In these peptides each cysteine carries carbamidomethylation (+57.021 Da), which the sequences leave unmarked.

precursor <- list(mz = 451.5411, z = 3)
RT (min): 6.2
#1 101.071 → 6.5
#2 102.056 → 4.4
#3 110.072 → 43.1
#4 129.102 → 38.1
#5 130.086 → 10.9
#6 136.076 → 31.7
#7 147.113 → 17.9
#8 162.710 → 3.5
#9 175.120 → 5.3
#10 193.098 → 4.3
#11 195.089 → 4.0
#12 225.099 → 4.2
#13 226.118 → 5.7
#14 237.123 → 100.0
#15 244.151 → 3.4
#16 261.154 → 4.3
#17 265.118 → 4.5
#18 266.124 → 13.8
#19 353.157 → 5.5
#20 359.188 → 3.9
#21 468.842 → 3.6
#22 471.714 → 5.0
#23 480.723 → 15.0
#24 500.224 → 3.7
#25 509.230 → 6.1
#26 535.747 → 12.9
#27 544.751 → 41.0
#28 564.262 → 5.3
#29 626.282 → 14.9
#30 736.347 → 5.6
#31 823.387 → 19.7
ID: TYAGHSTASESNK (prob. 0.99)
Modifications: none | Error: +0.8 ppm | Explained intensity: 92% | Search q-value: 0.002 | Order not shown by the fragments: T7-A8, S9-S11
Identified fragments: 102.056 Imm-E; 110.072 Imm-H; 129.102 y1-H2O; 130.086 y1-NH3; 136.076 Imm-Y; 147.113 y1; 195.089 internal GH; 225.099 internal HS; 237.123 a2; 261.154 y2; 265.118 b2; 266.124 internal AGH; 353.157 internal AGHS; 471.714 y9-H2O²⁺; 480.723 y9²⁺; 500.224 y10-H2O²⁺; 509.230 y10²⁺; 535.747 y11-H2O²⁺; 544.751 y11²⁺; 564.262 y5; 626.282 y12²⁺; 736.347 y7; 823.387 y8

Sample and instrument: Species of origin: Methylocystis hydrogenophila. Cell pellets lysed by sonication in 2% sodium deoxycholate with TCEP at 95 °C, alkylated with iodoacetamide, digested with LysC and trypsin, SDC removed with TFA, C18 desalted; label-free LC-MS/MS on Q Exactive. Sample details: strain: SC2; material: cells. The digestion used trypsin. The instrument was Q Exactive.